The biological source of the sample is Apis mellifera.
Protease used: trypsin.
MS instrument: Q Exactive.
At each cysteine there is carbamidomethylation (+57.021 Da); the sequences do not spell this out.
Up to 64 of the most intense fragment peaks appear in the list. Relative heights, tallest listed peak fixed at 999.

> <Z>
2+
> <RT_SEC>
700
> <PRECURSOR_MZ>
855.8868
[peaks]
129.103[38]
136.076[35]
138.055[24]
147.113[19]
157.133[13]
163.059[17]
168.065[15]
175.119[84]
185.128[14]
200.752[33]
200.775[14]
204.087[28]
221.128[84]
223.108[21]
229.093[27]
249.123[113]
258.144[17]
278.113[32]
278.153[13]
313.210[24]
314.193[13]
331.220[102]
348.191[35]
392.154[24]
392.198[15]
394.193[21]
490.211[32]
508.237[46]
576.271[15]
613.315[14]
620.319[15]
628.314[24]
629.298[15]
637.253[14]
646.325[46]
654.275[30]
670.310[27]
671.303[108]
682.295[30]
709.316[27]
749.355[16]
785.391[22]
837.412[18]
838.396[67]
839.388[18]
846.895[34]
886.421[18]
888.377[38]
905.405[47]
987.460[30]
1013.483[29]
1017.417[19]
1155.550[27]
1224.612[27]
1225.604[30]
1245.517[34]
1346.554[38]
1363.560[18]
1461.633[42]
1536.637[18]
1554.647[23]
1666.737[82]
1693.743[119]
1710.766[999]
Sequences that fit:
- TFVTNNEGSDEADRR: strong, 90%
Calculated monoisotopic mass: 1709.7605 Da; Precursor mass error: -0.9 ppm; Intensity explained: 56%; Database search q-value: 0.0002; Measured neutral mass: 1709.759 Da; Residues whose order the peaks leave open: T1-F2, T4-E7, G8-D10, E11-D13
Assignments:
1710.77 → precursor
249.12 → b2
331.22 → y2
221.13 → a2
175.12 → y1
905.41 → y8
646.33 → y5
1346.55 → y12-NH3
888.38 → y8-NH3
348.19 → b3
1245.52 → y11-NH3
682.30 → y12^2
313.21 → y2-H2O
628.31 → y5-H2O
1017.42 → y9-NH3
629.30 → y5-NH3
314.19 → y2-NH3